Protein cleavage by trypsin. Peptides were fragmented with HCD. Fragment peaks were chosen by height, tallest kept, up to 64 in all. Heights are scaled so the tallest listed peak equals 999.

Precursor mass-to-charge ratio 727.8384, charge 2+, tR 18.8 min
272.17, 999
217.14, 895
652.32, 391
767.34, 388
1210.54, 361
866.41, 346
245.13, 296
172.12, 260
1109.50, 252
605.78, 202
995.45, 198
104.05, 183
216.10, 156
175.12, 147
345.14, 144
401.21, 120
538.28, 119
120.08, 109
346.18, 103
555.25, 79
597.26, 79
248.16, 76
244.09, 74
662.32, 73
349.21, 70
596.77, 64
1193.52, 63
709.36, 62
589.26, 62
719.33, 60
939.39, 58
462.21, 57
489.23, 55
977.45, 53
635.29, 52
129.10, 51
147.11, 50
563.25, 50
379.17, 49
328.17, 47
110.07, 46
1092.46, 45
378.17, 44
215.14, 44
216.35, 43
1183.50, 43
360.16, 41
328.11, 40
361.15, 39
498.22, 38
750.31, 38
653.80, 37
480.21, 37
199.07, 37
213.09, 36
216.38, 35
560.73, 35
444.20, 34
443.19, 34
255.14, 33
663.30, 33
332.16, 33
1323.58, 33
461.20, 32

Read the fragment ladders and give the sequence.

Precursor (2+) at m/z 727.8384: neutral mass 1453.662 Da.

The y series is read from the C-terminus and starts from water plus a proton (19.018):
y1 175.12: +156.10 = R
y2 272.17: +97.05 = P
y3 401.21: +129.04 = E
y5 652.32: +251.11 = a gap that may be H + N (this step gives no order)
y6 767.34: +115.02 = D
y7 866.41: +99.07 = V
y8 995.45: +129.04 = E
y9 1109.50: +114.05 = N
y10 1210.54: +101.04 = T
MH+ minus the last y ion: 244.13 = a gap that may be F + P, or L/I + M (this step gives no order)

b series, reading in from the N-terminus, initial value a proton (1.007):
b2 245.13: +244.12 = a gap that may be F + P, or L/I + M (this step gives no order)
b3 346.18: +101.05 = T
b5 589.26: +243.08 = a gap that may be D + Q, or E + N (this step gives no order)
b ion 1183.50: +594.24 = an unassigned stretch
MH+ less water exceeds the last b ion by 253.16, corresponding to a gap that may be P + R (this step gives no order)

These singly charged ions give only part of the sequence: <244.12>TNEVD<251.11>EPR.

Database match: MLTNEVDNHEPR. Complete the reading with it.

244.12 Da is ML, whose residues add up to 244.125.
251.11 Da is NH, whose residues add up to 251.102.
Its calculated mass is 1453.662 Da, and the precursor gives 1453.662.

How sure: confident
Ion assignments: 272.17 (y2+); 217.14 (a2+); 652.32 (y5+); 767.34 (y6+); 1210.54 (y10+); 866.41 (y7+); 245.13 (b2+); 1109.50 (y9+); 605.78 (y10++); 995.45 (y8+); 104.05 (immonium M); 216.10 (internal-TN); 175.12 (y1+); 345.14 (internal-TNE); 401.21 (y3+); 346.18 (b3+); 555.25 (y9++); 597.26 (y10-NH3++); 244.09 (internal-NE); 662.32 (y11++); 596.77 (y10-H2O++); 1193.52 (y10-NH3+); 589.26 (b5+); 719.33 (p-NH3++); 489.23 (y8-H2O++); 977.45 (y8-H2O+); 635.29 (y5-NH3+); 328.17 (b3-H2O+); 110.07 (immonium H); 1092.46 (y9-NH3+); 215.14 (internal-LT); 1183.50 (b10+); 443.19 (b4-NH3+); 255.14 (y2-NH3+)